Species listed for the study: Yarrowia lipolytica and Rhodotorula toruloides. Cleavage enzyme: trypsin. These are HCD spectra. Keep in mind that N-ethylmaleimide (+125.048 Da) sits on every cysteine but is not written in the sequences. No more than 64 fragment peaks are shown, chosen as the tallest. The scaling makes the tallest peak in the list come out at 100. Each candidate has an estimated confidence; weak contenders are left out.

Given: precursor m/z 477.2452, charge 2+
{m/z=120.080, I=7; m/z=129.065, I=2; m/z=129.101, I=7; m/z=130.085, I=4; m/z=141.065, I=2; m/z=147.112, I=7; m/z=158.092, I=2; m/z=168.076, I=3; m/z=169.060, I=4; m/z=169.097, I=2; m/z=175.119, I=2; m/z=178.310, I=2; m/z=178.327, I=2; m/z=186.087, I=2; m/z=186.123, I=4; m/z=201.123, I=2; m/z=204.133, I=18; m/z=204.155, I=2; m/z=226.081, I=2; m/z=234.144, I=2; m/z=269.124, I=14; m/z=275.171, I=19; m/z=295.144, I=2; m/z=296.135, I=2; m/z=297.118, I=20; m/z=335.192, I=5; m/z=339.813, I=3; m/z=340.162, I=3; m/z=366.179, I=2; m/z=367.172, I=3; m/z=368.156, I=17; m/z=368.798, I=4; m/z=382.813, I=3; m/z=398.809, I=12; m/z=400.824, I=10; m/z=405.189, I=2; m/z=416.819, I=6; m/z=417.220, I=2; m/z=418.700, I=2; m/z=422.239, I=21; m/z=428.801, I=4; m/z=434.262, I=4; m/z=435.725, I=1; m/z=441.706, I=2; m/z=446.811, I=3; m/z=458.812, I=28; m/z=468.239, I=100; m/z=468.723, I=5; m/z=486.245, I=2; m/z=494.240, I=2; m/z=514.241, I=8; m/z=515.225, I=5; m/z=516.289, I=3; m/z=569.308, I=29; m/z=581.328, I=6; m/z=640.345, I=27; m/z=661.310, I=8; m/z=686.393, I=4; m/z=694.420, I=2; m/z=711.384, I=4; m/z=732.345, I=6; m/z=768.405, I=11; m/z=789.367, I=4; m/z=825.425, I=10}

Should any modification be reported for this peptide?
No.

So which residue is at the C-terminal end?
K = lysine.

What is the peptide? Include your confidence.
QGGAAFFAGK
Match probability: 0.99

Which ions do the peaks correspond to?
  120.080 imm F
  129.065 int GA
  129.101 y1-H2O
  130.085 y1-NH3
  147.112 y1
  158.092 a2
  168.076 b2-H2O
  169.060 b2-NH3
  186.087 b2
  186.123 y2-H2O
  204.133 y2
  226.081 b3-NH3
  275.171 y3
  295.144 int FF
  296.135 b4-H2O
  297.118 b4-NH3
  366.179 int AFF
  367.172 b5-H2O
  368.156 b5-NH3
  422.239 y4
  468.239 parent-H2O^2
  514.241 b6-H2O
  515.225 b6-NH3
  569.308 y5
  640.345 y6
  661.310 b7-H2O
  711.384 y7
  732.345 b8-H2O
  768.405 y8
  789.367 b9-H2O
  825.425 y9

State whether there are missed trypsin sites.
None.

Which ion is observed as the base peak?
The ion observed at m/z 468.239 is parent-H2O^2. It represents the whole peptide after loss of water.